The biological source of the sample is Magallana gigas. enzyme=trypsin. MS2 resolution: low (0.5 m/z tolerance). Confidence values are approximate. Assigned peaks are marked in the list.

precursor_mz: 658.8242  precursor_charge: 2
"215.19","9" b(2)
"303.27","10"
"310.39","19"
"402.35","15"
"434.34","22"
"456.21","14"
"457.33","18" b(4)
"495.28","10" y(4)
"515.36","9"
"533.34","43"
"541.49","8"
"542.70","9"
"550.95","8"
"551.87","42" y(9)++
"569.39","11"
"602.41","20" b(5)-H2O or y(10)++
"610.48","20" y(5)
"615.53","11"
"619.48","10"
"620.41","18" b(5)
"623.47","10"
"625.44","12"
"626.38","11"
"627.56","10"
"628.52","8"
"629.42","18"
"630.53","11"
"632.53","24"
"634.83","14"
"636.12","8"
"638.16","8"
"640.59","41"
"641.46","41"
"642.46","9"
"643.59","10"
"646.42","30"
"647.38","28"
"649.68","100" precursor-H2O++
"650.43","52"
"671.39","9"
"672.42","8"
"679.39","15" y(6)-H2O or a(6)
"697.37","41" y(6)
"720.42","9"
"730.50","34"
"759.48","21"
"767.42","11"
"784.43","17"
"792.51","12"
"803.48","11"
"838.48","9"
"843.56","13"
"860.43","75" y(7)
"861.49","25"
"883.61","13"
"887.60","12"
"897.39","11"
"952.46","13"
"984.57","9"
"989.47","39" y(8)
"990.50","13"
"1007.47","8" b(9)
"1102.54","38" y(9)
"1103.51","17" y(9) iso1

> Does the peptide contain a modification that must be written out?
None to report.

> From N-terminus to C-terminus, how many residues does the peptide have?
A total of 11 residues.

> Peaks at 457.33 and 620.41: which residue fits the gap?
Gap of 163.08 observed, consistent with residue mass 163.06 for tyrosine (Y).

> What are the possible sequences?
LTLEYSDGQYK (confidence 99%)

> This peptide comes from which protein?
Nicotinamide phosphoribosyltransferase (CGI_10023358, K1PPJ6), residues 414 to 424; it is shared, with other genes numbering 4.

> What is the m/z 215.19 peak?
The peak at m/z 215.19 is the ion b(2), which here means the first 2 residues (LT), charge 1+.

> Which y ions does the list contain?
y4, y5, y6, y7, y8 and y9.